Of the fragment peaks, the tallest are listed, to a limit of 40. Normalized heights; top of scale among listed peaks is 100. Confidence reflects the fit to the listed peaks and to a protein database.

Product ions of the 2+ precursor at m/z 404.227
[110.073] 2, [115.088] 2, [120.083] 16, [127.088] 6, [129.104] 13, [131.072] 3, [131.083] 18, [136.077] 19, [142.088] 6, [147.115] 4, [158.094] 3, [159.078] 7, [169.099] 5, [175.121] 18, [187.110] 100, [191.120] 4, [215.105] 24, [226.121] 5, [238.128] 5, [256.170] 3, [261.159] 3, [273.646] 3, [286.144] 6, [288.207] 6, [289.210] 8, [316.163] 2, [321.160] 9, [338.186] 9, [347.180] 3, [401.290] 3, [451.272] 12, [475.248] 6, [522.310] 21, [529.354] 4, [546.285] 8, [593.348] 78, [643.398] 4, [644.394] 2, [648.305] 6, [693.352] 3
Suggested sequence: DVAAIYR
Est. probability: 99%
Lower-ranked matches: n/a
Backbone bonds with an ion: 5 of 6
Precursor neutral mass: 806.439 Da
Identified fragments:
y1	175.121
y2	338.186
y3	451.272
y4	522.310
y5	593.348
b2	215.105
b3	286.144
y1-NH3	158.094
y2-NH3	321.160
a2	187.110
internal AAI	256.170
imm. Y	136.077

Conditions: Sample details: material: bacterial cells; medium: meat simulation medium; time: exponential growth phase. Proteolysis: trypsin. Mass spectrometer: Q Exactive HF-X. Fragmentation method: HCD.